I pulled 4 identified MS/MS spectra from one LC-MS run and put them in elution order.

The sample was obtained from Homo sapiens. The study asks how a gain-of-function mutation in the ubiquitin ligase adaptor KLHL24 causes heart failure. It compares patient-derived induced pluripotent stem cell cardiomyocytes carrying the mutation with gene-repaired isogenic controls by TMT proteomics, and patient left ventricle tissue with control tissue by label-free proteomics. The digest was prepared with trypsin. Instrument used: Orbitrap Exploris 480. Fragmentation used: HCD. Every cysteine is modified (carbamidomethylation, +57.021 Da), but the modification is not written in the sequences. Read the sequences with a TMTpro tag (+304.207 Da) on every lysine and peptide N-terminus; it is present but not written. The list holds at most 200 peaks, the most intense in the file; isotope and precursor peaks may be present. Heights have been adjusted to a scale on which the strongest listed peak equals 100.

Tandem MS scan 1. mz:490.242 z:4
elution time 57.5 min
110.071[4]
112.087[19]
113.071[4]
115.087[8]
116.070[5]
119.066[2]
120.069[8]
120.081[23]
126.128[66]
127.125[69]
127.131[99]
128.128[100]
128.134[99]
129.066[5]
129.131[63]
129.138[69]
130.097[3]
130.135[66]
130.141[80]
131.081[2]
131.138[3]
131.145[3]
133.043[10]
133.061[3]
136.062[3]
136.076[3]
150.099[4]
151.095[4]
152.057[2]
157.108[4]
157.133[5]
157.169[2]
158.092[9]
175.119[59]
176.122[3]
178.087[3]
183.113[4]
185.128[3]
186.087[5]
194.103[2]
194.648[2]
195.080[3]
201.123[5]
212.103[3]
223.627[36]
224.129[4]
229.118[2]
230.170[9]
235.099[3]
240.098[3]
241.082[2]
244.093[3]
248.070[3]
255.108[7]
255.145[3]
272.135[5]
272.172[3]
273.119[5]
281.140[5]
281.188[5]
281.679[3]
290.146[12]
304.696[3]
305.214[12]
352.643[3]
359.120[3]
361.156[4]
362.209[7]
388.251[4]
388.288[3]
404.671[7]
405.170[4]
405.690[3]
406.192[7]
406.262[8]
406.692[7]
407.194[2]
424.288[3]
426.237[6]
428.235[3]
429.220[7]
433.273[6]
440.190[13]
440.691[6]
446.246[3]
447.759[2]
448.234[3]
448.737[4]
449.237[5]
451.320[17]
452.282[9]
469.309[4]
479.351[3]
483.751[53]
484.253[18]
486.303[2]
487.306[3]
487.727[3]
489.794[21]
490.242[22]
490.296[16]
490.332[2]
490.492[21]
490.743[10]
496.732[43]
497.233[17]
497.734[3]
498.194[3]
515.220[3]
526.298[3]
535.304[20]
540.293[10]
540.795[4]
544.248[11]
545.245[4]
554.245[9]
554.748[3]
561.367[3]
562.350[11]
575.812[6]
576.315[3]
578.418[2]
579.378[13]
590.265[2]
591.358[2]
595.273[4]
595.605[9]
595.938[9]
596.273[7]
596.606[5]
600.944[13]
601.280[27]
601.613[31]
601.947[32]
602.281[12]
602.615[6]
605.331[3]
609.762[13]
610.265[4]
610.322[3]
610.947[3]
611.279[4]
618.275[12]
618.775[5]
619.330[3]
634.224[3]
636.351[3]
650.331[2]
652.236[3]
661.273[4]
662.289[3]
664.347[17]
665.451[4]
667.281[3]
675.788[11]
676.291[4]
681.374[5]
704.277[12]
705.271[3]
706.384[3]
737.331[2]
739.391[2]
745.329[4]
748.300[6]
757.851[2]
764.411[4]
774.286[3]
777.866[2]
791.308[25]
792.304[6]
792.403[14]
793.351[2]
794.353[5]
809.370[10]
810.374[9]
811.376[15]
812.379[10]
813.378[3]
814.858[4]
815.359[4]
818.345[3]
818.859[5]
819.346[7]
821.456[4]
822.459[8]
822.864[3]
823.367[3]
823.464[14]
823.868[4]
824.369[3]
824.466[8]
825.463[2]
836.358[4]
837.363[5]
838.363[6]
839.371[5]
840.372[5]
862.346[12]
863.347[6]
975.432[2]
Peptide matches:
* FRDQDLASCDRDR [confident]
Mods: only the fixed ones
Formula: C73[13C]7H129N25[15N]2O28S
Monoisotopic mass: 1956.9397 Da
Peak identities: 175.119: y1, 290.146: y2, 446.246: y3, 223.627: y3++, 281.140: y4++, 361.156: y5++, 404.671: y6++, 440.190: y7++, 496.732: y8++, 554.245: y9++, 618.275: y10++, 675.788: y11++, 452.282: b1, 304.696: b2++, 362.209: b3++, 426.237: b4++, 483.751: b5++, 540.293: b6++, 575.812: b7++, 619.330: b8++, 157.108: y1-H2O, 158.092: y1-NH3, 272.135: y2-H2O, 273.119: y2-NH3, 428.235: y3-H2O, 429.220: y3-NH3, 544.248: y4-NH3, 704.277: y5-NH3, 352.643: y5-NH3++, 791.308: y6-NH3, 862.346: y7-NH3, 975.432: y8-NH3, 487.727: y8-H2O++, 609.762: y10-NH3++, 667.281: y11-NH3++, 745.329: y12-NH3++, 591.358: b2-NH3, 706.384: b3-NH3, 610.322: b8-H2O++, 424.288: a1, 490.242: p++++, 157.133: internal LA-CO, 185.128: internal LA, 201.123: internal DL-CO, 229.118: internal DL, 244.093: internal DQ, 248.070: internal SC, 359.120: internal DQD, 515.220: internal RDQD, 112.087: Imm-R-NH3, 120.081: Imm-F, 133.043: Imm-C(cam), 305.214: whole tag, 126.128: reporter, 127.125: reporter, 127.131: reporter, 128.128: reporter, 128.134: reporter, 129.131: reporter, 129.138: reporter, 130.135: reporter, 130.141: reporter, 131.138: reporter, 131.145: reporter, 176.122: y1 13C, 224.129: y3++ 13C, 405.170: y6++ 13C, 440.691: y7++ 13C, 484.253: b5++ 13C, 490.492: p++++ 13C, 490.743: p++++ 13C2, 497.233: y8++ 13C, 497.734: y8++ 13C2, 540.795: b6++ 13C, 554.748: y9++ 13C, 576.315: b7++ 13C, 610.265: y10-NH3++ 13C, 618.775: y10++ 13C, 676.291: y11++ 13C, 792.304: y6-NH3 13C, 863.347: y7-NH3 13C

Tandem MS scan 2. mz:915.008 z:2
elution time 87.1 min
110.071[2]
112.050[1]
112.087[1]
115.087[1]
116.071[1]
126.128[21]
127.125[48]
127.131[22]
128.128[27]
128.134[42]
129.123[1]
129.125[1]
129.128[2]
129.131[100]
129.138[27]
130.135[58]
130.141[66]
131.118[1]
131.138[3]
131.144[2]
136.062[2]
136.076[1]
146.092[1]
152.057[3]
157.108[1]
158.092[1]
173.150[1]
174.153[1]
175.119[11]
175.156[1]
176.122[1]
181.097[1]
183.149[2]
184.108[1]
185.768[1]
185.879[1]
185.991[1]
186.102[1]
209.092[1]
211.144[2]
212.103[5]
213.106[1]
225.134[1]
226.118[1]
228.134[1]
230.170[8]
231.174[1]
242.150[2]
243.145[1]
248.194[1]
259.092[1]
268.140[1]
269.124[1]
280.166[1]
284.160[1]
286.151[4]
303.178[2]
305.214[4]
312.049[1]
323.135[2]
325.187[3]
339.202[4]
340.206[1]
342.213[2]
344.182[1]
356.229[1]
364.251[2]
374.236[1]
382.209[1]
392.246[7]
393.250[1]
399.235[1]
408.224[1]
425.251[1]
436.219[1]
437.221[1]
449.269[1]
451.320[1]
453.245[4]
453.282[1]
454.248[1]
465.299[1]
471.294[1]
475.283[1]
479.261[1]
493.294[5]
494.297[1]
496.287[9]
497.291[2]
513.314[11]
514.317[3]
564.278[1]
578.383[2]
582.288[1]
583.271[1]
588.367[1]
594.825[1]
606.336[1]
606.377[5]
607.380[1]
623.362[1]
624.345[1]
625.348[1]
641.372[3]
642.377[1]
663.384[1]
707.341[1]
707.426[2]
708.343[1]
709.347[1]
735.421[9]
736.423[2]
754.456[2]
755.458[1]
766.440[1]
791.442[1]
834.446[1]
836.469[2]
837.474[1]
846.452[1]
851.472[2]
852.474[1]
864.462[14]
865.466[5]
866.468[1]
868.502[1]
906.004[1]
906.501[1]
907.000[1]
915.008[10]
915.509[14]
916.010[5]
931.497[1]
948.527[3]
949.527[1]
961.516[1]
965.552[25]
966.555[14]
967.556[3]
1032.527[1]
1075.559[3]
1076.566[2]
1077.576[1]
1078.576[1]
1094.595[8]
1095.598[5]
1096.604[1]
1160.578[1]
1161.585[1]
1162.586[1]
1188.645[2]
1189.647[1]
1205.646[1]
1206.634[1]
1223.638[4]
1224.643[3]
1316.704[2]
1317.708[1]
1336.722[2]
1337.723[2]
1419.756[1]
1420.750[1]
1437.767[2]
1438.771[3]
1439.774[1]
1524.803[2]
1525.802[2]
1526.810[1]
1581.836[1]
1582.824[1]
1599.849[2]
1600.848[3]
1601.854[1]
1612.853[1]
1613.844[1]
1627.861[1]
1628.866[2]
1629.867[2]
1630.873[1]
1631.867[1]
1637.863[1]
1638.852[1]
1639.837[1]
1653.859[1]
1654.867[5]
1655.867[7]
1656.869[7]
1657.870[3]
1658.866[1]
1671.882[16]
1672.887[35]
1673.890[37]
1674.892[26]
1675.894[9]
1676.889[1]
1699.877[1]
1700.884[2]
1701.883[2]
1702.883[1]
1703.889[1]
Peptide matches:
* STLEEPNLQPLQR [confident]
Mods: only the fixed ones
Formula: C73[13C]7H134N20[15N]2O26
Monoisotopic mass: 1828.0015 Da
Peak identities: 175.119: y1, 303.178: y2, 513.314: y4, 641.372: y5, 754.456: y6, 868.502: y7, 965.552: y8, 1094.595: y9, 1223.638: y10, 1336.722: y11, 1437.767: y12, 392.246: b1, 493.294: b2, 606.377: b3, 735.421: b4, 864.462: b5, 961.516: b6, 1075.559: b7, 1188.645: b8, 1316.704: b9, 157.108: y1-H2O, 158.092: y1-NH3, 286.151: y2-NH3, 399.235: y3-NH3, 496.287: y4-NH3, 624.345: y5-NH3, 851.472: y7-NH3, 948.527: y8-NH3, 1419.756: y12-H2O, 1420.750: y12-NH3, 475.283: b2-H2O, 588.367: b3-H2O, 846.452: b5-H2O, 1637.863: b12-NH3, 364.251: a1, 465.299: a2, 578.383: a3, 707.426: a4, 836.469: a5, 906.004: p-H2O++, 906.501: p-NH3++, 915.008: p++, 183.149: internal PL-CO, 184.108: internal PN-CO, 211.144: internal PL, 212.103: internal PN, 226.118: internal QP, 228.134: internal NL, 242.150: internal LQ, 259.092: internal EE, 325.187: internal PNL, 339.202: internal LQP, 344.182: internal TLE, 453.245: internal PNLQ, 663.384: internal PNLQPL, 112.087: Imm-R-NH3, 305.214: whole tag, 126.128: reporter, 127.125: reporter, 127.131: reporter, 128.128: reporter, 128.134: reporter, 129.125: reporter, 129.128: reporter, 129.131: reporter, 129.138: reporter, 130.135: reporter, 130.141: reporter, 131.138: reporter, 131.144: reporter, 176.122: y1 13C, 213.106: internal PN 13C, 340.206: internal LQP 13C, 393.250: b1 13C, 454.248: internal PNLQ 13C, 494.297: b2 13C, 497.291: y4-NH3 13C, 514.317: y4 13C, 607.380: b3 13C, 625.348: y5-NH3 13C, 642.377: y5 13C, 736.423: b4 13C, 755.458: y6 13C, 837.474: a5 13C, 852.474: y7-NH3 13C, 865.466: b5 13C, 866.468: b5 13C2, 907.000: p-NH3++ 13C, 915.509: p++ 13C, 916.010: p++ 13C2, 949.527: y8-NH3 13C, 966.555: y8 13C, 967.556: y8 13C2, 1076.566: b7 13C, 1077.576: b7 13C2, 1078.576: b7 13C3, 1095.598: y9 13C, 1096.604: y9 13C2, 1189.647: b8 13C, 1224.643: y10 13C, 1317.708: b9 13C, 1337.723: y11 13C, 1438.771: y12 13C, 1439.774: y12 13C2

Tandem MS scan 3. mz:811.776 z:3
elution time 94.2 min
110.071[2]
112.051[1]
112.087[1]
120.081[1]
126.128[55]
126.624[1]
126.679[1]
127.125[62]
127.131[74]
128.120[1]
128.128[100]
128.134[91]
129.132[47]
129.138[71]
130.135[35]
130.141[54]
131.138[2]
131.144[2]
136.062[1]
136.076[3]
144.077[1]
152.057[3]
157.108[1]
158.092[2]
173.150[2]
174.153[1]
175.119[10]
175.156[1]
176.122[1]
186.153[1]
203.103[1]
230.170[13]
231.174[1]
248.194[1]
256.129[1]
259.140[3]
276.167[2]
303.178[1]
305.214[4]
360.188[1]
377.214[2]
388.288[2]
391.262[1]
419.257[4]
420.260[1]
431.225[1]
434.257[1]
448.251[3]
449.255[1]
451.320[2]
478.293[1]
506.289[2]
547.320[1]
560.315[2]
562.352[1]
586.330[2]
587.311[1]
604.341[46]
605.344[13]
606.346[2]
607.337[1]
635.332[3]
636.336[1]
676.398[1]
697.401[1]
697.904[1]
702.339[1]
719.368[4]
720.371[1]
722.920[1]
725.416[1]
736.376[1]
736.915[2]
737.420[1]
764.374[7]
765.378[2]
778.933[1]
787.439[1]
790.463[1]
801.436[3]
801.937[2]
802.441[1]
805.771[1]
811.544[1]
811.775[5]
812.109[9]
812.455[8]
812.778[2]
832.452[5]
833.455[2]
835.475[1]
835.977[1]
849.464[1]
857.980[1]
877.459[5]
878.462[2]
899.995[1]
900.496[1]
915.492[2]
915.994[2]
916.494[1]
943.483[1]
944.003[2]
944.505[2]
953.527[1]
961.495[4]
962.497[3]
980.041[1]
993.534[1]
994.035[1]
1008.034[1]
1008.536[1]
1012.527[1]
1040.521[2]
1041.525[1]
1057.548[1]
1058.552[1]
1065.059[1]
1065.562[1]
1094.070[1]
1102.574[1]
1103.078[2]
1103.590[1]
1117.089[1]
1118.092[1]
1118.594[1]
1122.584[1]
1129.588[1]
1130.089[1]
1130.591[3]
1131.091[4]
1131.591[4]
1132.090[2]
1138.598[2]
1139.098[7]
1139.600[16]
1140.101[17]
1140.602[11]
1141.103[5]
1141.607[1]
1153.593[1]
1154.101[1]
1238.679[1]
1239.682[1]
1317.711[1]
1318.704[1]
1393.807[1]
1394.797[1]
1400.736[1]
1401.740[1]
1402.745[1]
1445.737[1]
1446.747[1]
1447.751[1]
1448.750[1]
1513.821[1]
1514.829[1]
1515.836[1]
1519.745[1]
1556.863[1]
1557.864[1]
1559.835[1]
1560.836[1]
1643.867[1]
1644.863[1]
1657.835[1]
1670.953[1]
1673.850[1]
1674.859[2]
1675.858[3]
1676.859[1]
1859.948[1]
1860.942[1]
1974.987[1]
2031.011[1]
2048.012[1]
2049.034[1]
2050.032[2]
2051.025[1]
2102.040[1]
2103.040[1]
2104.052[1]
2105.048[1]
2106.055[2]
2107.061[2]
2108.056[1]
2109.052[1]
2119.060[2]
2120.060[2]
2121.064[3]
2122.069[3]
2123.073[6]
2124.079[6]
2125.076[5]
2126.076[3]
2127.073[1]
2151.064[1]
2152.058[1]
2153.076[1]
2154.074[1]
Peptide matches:
* NSEELYKEIDGVATTR [confident]
Mods: only the fixed ones
Formula: C93[13C]14H175N23[15N]4O36
Monoisotopic mass: 2432.3044 Da
Peak identities: 175.119: y1, 276.167: y2, 377.214: y3, 448.251: y4, 547.320: y5, 604.341: y6, 719.368: y7, 360.188: y7++, 832.452: y8, 961.495: y9, 1393.807: y10, 697.401: y10++, 1556.863: y11, 778.933: y11++, 835.475: y12++, 899.995: y13++, 1008.034: y15++, 419.257: b1, 506.289: b2, 635.332: b3, 764.374: b4, 877.459: b5, 1040.521: b6, 736.915: b7++, 801.436: b8++, 857.980: b9++, 915.492: b10++, 944.003: b11++, 993.534: b12++, 157.108: y1-H2O, 158.092: y1-NH3, 259.140: y2-NH3, 431.225: y4-NH3, 586.330: y6-H2O, 587.311: y6-NH3, 702.339: y7-NH3, 943.483: y9-H2O, 849.464: b9-NH3++, 391.262: a1, 478.293: a2, 607.337: a3, 736.376: a4, 1012.527: a6, 805.771: p-H2O+++, 811.775: p+++, 203.103: internal TT, 562.352: internal KE, 725.416: internal YKE, 790.463: internal KEID, 112.087: Imm-R-NH3, 136.076: Imm-Y, 305.214: whole tag, 126.128: reporter, 127.125: reporter, 127.131: reporter, 128.128: reporter, 128.134: reporter, 129.132: reporter, 129.138: reporter, 130.135: reporter, 130.141: reporter, 131.138: reporter, 131.144: reporter, 176.122: y1 13C, 420.260: b1 13C, 449.255: y4 13C, 605.344: y6 13C, 606.346: y6 13C2, 636.336: b3 13C, 697.904: y10++ 13C, 720.371: y7 13C, 737.420: b7++ 13C, 765.378: b4 13C, 801.937: b8++ 13C, 802.441: b8++ 13C2, 812.109: p+++ 13C, 833.455: y8 13C, 835.977: y12++ 13C, 878.462: b5 13C, 900.496: y13++ 13C, 915.994: b10++ 13C, 916.494: b10++ 13C2, 944.505: b11++ 13C, 962.497: y9 13C, 994.035: b12++ 13C, 1008.536: y15++ 13C, 1041.525: b6 13C, 1557.864: y11 13C

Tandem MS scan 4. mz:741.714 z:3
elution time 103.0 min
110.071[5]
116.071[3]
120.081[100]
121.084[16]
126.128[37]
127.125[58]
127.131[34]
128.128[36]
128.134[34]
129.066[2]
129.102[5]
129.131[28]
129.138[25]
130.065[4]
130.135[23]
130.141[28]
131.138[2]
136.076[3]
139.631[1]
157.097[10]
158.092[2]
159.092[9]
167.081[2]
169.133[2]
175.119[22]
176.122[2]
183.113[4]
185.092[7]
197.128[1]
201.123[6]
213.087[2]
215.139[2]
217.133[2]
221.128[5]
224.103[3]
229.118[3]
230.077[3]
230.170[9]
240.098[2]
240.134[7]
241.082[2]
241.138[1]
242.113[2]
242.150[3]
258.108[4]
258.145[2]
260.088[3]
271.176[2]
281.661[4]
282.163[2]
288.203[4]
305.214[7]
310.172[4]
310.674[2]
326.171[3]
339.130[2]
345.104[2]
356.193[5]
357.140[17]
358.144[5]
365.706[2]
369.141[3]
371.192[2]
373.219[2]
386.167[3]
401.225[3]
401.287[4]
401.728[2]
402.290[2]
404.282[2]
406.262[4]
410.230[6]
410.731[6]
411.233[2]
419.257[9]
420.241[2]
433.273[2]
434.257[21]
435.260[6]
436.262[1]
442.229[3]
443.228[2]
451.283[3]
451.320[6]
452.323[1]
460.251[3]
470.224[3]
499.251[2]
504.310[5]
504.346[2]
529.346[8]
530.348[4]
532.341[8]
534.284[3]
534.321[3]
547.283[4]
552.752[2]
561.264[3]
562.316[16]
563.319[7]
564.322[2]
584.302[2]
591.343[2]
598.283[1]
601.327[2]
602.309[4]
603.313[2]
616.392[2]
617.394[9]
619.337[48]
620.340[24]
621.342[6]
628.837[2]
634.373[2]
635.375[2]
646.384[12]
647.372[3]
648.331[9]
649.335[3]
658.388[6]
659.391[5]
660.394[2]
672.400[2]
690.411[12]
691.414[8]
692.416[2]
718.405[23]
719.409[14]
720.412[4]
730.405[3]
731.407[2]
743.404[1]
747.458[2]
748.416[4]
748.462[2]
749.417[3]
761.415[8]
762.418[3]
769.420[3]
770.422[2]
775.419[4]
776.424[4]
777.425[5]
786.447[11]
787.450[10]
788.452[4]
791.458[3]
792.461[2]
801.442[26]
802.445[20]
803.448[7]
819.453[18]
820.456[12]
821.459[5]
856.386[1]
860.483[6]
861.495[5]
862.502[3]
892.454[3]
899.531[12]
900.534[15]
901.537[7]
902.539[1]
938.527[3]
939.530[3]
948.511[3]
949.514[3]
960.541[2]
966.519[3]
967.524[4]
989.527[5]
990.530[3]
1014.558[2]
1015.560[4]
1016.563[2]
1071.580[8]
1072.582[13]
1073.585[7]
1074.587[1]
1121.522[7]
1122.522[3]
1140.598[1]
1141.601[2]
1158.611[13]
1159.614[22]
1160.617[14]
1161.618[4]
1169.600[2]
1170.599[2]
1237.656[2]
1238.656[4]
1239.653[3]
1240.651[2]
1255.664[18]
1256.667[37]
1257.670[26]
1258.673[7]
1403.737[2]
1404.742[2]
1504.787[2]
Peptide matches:
* NINMDNDLEVLTSSPTR [fairly confident]
Mods: only the fixed ones
Formula: C86[13C]7H156N24[15N]2O34S
Monoisotopic mass: 2222.1174 Da
Peak identities: 175.119: y1, 373.219: y3, 460.251: y4, 547.283: y5, 648.331: y6, 761.415: y7, 860.483: y8, 989.527: y9, 419.257: b1, 532.341: b2, 646.384: b3, 777.425: b4, 892.454: b5, 1121.522: b7, 158.092: y1-NH3, 356.193: y3-NH3, 743.404: y7-H2O, 504.346: a2, 305.214: whole tag, 126.128: reporter, 127.125: reporter, 127.131: reporter, 128.128: reporter, 128.134: reporter, 129.131: reporter, 129.138: reporter, 130.135: reporter, 130.141: reporter, 131.138: reporter, 176.122: y1 13C, 649.335: y6 13C, 762.418: y7 13C, 990.530: y9 13C, 1122.522: b7 13C